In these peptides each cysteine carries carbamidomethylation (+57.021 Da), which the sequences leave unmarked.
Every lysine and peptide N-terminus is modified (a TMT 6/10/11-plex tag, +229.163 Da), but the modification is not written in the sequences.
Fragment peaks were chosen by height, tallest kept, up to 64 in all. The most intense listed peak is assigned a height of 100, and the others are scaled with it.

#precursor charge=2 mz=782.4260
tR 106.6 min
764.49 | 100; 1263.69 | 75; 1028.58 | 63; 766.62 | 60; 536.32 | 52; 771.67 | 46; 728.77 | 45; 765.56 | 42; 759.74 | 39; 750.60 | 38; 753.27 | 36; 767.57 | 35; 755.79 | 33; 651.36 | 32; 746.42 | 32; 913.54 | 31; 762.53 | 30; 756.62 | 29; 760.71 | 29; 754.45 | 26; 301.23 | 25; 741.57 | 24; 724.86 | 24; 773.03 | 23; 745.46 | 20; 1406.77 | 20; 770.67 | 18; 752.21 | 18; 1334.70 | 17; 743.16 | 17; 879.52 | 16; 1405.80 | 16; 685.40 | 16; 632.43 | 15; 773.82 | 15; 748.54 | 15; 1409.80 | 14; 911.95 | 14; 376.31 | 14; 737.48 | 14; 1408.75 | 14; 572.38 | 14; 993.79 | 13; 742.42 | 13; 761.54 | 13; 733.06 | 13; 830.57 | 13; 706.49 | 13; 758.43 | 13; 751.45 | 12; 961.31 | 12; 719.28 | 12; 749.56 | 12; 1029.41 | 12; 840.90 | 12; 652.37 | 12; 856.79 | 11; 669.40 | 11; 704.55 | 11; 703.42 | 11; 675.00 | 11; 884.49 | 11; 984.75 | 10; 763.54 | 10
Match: APSSLIDDCK - 99%
Modifications: only the fixed ones; Formula: C61[13C]8H116N14[15N]2O22S; Theoretical neutral mass: 1562.8380 Da; Backbone bonds with an ion: 6 of 9; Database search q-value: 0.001; Taxon: Mus musculus
Fragment assignments:
  301.23 b1
  376.31 y1
  536.32 y2
  572.38 b4
  632.43 y9^2
  651.36 y3
  652.37 y3+i
  685.40 b5
  879.52 y5
  913.54 b7
  1028.58 b8
  1029.41 b8+i
  1263.69 y9

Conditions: Sample source (organism): Mus musculus. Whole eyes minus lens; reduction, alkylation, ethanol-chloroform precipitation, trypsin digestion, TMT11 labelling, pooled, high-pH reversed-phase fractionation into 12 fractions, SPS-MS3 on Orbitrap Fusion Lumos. Proteins were proteolysed with trypsin. The instrument in this experiment was Orbitrap Fusion Lumos; ions were fragmented by CID. Fragment m/z values are accurate only to about 0.5.